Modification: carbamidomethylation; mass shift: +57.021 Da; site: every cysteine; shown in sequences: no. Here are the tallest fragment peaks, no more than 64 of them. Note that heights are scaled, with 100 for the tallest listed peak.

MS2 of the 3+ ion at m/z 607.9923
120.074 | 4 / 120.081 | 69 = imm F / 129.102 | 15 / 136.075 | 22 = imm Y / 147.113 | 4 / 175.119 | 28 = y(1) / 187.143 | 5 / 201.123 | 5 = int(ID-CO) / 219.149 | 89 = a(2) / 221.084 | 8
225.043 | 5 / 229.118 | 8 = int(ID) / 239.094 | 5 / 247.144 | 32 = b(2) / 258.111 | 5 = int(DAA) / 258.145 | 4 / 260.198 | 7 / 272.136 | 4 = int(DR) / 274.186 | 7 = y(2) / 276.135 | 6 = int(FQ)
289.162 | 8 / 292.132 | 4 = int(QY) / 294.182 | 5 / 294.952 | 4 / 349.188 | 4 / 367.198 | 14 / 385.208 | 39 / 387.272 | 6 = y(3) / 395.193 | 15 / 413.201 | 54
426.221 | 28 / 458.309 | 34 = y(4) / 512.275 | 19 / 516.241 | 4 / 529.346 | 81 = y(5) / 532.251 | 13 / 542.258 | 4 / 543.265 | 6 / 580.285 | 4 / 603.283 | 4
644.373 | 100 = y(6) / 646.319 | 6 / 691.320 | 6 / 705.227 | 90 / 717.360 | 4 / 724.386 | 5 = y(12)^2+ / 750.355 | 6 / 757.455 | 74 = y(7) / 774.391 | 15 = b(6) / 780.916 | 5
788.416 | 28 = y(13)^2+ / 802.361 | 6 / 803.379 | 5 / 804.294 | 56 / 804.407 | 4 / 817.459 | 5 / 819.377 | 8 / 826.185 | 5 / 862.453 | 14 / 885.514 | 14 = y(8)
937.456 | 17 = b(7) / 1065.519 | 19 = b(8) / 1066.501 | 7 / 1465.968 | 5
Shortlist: {"VFQDRQYQIDAAIVR": 0.99}
Modified residues: none
Calculated monoisotopic mass: 1820.9533 Da
Intensity explained: 57%

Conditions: Organism: Homo sapiens. Digestion of the proteins employed trypsin. Peptides were fragmented with HCD.